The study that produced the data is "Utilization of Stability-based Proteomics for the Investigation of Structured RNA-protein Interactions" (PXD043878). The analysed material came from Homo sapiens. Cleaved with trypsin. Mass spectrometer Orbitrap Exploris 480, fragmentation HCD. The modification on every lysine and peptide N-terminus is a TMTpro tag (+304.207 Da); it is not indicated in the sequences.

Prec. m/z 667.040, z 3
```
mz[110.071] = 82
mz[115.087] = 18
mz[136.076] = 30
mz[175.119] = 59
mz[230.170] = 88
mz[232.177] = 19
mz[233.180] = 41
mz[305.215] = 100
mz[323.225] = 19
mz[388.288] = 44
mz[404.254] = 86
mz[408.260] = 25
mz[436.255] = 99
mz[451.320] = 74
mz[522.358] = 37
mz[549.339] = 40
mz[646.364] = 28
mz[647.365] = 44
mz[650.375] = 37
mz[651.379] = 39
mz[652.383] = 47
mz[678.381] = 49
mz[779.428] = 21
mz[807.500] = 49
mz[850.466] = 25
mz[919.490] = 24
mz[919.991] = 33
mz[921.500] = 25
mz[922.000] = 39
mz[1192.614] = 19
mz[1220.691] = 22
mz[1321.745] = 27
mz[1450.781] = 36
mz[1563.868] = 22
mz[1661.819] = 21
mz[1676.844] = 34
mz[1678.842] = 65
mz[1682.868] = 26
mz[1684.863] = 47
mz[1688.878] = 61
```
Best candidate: MIETAQVDERAK
Assignment confidence: almost certain
Other candidates: none
Molecular formula: C73[13C]14H149N19[15N]4O27S
Calculated mass: 1998.1065 Da
Intensity explained: 43%
Protein: Ras-related protein Rab-21 (RAB21, Q9UL25)
Residues: 180-191
Organism: Homo sapiens
Measured neutral mass: 1998.098 Da
Order not fixed by the main ion series: Q6-D8, E9-R10
Assigned peaks:
305.22 → whole tag
436.26 → b1
404.25 → y4++
451.32 → y1
678.38 → b3
807.50 → y4
549.34 → b2
522.36 → y2
1450.78 → y10
1321.75 → y9
408.26 → a1
850.47 → b5
1220.69 → y8
1563.87 → y11
779.43 → b4
1192.61 → b8